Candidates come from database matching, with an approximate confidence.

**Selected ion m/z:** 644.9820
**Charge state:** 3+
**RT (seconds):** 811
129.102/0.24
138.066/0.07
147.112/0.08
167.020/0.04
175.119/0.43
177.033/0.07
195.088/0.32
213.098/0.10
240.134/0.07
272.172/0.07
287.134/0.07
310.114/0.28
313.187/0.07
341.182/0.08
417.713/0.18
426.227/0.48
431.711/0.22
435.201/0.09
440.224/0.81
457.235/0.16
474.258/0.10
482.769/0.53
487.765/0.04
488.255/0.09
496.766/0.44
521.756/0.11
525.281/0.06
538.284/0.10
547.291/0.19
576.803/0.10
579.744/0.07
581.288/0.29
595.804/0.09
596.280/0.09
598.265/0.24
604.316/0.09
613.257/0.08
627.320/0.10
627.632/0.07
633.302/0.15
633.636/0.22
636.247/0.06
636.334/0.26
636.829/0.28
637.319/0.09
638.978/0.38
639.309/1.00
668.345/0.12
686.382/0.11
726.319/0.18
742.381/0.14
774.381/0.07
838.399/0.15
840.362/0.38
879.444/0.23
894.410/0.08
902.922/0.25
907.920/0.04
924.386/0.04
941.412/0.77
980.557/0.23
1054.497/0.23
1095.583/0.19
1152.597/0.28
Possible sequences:
#1 KEERQAHLTNQYMQ(deam)R [very high]
Elemental formula: C80H129N27O27S
Calculated mass: 1931.9272 Da
Precursor error: -1.6 ppm
Matched intensity: 56%
Backbone bonds with an ion: 10 of 14
Species: Homo sapiens
Neutral mass: 1931.924 Da
Peak annotations: 175.119 (y1); 435.201 (y3); 598.265 (y4); 726.319 (y5); 840.362 (y6); 941.412 (y7); 1054.497 (y8); 596.280 (y9^2); 838.399 (y13^2); 902.922 (y14^2); 742.381 (b6); 879.444 (b7); 440.224 (b7^2); 496.766 (b8^2); 547.291 (b9^2); 604.316 (b10^2); 668.345 (b11^2); 287.134 (y2-NH3); 924.386 (y7-NH3); 894.410 (y14-NH3^2); 240.134 (b2-H2O); 525.281 (b4-H2O); 431.711 (b7-NH3^2); 487.765 (b8-H2O^2); 488.255 (b8-NH3^2); 538.284 (b9-H2O^2); 595.804 (b10-NH3^2); 638.978 (precursor-H2O^3); 639.309 (precursor-NH3^3)

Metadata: Material from Homo sapiens was analysed. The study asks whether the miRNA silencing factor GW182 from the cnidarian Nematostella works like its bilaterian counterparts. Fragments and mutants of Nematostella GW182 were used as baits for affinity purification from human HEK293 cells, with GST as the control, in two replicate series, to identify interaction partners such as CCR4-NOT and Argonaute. Sample details: strain: HEK293; material: cells; method: affinity purification LC-MS/MS, Q Exactive. The digestion used trypsin. The peptide ions were fragmented by HCD.